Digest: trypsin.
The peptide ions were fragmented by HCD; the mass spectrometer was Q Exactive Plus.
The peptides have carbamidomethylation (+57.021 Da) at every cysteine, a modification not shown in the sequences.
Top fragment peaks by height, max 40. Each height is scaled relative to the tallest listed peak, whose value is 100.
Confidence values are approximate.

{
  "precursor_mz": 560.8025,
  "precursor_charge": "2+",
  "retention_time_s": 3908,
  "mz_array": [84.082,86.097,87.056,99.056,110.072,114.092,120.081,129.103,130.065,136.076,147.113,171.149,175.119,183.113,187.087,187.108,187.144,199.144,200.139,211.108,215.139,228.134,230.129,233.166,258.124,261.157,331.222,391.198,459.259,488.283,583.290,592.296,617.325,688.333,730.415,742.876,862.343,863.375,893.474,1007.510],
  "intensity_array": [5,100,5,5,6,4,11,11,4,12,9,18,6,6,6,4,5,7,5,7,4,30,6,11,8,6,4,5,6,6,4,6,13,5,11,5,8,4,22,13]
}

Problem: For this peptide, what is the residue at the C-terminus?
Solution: That is lysine (K).

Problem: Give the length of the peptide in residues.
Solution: 9 amino acid residues.

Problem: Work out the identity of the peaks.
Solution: 86.097 = L/I immonium; 228.134 = b2; 893.474 = y7; 1007.510 = y8; 617.325 = y5; 136.076 = Y immonium; 129.103 = y1-H2O; 730.415 = y6; 147.113 = y1; 211.108 = b2-NH3; 488.283 = y4; 261.157 = y2; 200.139 = a2; 391.198 = b3; 84.082 = K-NH3 immonium; 87.056 = N immonium

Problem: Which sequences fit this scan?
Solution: {"INYLENLNK": "99%"}

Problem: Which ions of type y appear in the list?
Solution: y1, y2, y4, y5, y6, y7 and y8.

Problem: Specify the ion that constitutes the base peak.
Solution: m/z 86.097 represents L/I immonium, namely the immonium ion of leucine or isoleucine.

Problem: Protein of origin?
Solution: Protein CBR-KETN-1 (ketn-1, A8X1Y2, Caenorhabditis briggsae), residues 1600 to 1608; the same sequence is also encoded elsewhere (other genes: 3).

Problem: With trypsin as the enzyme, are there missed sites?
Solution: The peptide contains none.